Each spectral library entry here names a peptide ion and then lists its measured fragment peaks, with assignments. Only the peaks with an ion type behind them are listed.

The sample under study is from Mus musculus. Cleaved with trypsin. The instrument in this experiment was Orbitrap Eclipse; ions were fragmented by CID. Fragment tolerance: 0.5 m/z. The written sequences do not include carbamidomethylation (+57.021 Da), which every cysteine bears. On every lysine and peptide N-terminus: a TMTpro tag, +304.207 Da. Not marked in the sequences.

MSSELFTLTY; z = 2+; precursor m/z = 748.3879
265.15: 14 = y2-H2O; 282.99: 17 = y2; 644.50: 21 = y5; 852.51: 32 = b5; 999.42: 100 = b6; 1060.75: 14 = y9; 1082.55: 33 = b7-H2O; 1100.59: 52 = b7; 1213.55: 64 = b8; 1214.52: 13 = b8 isotope
P(correct): 0.99